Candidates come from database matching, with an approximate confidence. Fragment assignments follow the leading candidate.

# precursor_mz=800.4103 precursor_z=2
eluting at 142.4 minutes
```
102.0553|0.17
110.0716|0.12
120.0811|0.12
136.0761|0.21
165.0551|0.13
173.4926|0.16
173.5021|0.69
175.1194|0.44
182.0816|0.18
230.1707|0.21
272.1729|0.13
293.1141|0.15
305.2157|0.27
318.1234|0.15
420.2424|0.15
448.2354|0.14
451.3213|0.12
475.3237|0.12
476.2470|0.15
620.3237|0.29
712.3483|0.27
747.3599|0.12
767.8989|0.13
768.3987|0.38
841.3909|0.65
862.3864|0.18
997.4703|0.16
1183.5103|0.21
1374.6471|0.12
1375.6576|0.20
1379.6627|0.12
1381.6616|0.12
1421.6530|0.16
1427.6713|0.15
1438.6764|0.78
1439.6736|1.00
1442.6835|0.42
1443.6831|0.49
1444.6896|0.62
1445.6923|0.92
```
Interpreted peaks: 175.12 [y1] | 305.22 [whole tag] | 102.06 [immonium E] | 318.12 [y2-NH3] | 448.24 [y3] | 475.32 [b2] | 120.08 [immonium F]
Leading candidate: (+304.21)-GLQGSFEELC(+57.02)R (0.90)
Molecular formula: C62[13C]7H111N17[15N]2O22S; Calculated mass: 1598.8047 Da; Cleavages seen: 3 of 10; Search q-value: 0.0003; Measured neutral mass: 1598.806 Da; Order not shown by the fragments: G1-L2, Q3-E8, L9-C10

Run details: The sample was prepared from Mus musculus. Enzyme used for proteolysis: trypsin. These are HCD spectra acquired on Orbitrap Fusion.